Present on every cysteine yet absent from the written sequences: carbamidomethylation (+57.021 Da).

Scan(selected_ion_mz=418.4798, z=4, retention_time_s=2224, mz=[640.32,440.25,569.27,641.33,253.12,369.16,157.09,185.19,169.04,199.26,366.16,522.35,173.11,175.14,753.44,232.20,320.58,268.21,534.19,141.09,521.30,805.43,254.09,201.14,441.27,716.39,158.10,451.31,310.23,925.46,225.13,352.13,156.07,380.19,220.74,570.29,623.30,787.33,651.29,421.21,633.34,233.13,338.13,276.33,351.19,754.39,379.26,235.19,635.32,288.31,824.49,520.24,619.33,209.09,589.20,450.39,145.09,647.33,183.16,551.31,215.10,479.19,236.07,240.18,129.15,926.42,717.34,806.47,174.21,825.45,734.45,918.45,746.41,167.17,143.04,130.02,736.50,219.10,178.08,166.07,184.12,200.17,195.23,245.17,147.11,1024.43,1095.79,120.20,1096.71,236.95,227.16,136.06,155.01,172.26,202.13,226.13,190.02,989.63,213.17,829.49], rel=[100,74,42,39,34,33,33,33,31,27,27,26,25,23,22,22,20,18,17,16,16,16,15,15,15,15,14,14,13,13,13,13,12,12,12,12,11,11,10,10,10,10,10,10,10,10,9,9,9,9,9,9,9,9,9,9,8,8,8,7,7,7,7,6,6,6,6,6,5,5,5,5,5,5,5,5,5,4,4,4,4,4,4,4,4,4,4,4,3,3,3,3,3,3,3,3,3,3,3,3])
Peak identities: [(157.09, "y1-H2O"), (175.14, "y1"), (185.19, "y3++"), (199.26, "a2"), (215.10, "y2-NH3"), (220.74, "y4++"), (227.16, "b2"), (232.20, "y2"), (240.18, "b4++"), (351.19, "y3-H2O"), (352.13, "y3-NH3"), (366.16, "y11+++"), (369.16, "y3"), (440.25, "y4"), (441.27, "y4 isotope"), (479.19, "b4"), (520.24, "y15+++"), (551.31, "y5-H2O"), (569.27, "y5"), (570.29, "y5 isotope"), (619.33, "a6"), (623.30, "y6-NH3"), (640.32, "y6"), (641.33, "y6 isotope"), (647.33, "b6"), (746.41, "b7"), (753.44, "y7"), (754.39, "y7 isotope"), (824.49, "y8"), (825.45, "y8 isotope"), (829.49, "b8-H2O"), (918.45, "b9"), (925.46, "y9"), (926.42, "y9 isotope")]
Candidate: LLDHPAVTAIAEAHGR (99%)
Modified residues: none
Molecular formula: C73H119N23O22
Cleavages seen: 14 of 15
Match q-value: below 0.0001
Source protein: Aldo-keto reductase MSMEG_2407/MSMEI_2346 (MSMEG_2407, A0QV09)
Position in protein: 203-218
Precursor neutral mass: 1669.890 Da
Residues whose order the peaks leave open: D3-H4

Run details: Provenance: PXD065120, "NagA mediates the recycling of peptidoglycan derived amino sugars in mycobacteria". Species sampled: Mycolicibacterium smegmatis. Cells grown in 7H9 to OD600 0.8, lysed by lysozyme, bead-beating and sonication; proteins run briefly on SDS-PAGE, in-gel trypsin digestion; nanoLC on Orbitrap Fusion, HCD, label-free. Conditions of this sample: material: whole cells; medium: Middlebrook 7H9; time: mid-exponential phase (OD600 0.8); genotype: wild type. Protein digestion was performed with trypsin. Spectra were acquired on Orbitrap Fusion. Fragment masses are of low resolution, good to about 0.5 m/z.